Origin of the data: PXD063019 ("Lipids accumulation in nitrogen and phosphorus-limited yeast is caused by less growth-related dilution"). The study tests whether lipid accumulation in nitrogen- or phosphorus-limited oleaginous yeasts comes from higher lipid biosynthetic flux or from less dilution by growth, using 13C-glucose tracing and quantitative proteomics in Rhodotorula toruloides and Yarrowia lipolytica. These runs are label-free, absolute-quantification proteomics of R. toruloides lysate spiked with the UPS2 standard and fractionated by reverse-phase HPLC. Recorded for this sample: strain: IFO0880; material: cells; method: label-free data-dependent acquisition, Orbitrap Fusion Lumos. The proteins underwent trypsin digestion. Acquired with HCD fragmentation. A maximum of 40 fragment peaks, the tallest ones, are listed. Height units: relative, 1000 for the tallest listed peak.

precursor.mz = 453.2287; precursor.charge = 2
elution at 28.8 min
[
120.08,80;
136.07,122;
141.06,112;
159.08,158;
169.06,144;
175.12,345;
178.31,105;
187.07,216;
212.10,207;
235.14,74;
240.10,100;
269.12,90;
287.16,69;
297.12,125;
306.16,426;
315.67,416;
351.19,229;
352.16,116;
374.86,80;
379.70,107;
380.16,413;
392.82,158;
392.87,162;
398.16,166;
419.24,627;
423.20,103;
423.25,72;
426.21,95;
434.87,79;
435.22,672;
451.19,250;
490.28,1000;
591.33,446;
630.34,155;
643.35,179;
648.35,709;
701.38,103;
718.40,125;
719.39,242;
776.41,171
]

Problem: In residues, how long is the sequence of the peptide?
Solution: It contains 9 residues.

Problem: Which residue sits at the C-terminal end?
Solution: Arginine (R).

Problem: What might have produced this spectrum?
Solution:
1. EGAGTALMR	0.99

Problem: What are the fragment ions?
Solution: 490.28 y4, 648.35 y6, 419.24 y3, 591.33 y5, 306.16 y2, 315.67 y6-18^2+, 175.12 y1, 719.39 y7, 351.19 y7-18^2+, 187.07 b2, 776.41 y8, 398.16 b5-18, 159.08 a2, 630.34 y6-18, 169.06 b2-18, 297.12 b4-18, 379.70 y8-18^2+, 701.38 y7-18, 240.10 b3-18, 287.16 y5-18^2+

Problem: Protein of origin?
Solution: RHTO0S12e03246g1_1 (RHTO0S_12e03246g, A0A061BAE9, Rhodotorula toruloides), residues 265 to 273; it is shared, with other genes numbering 1.

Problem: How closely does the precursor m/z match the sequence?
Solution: The expected m/z is 453.2291, making the error -0.9 ppm.

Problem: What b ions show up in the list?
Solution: b2.

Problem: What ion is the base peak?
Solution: m/z 490.28 = y4; the last 4 residues (ALMR), charge 1+.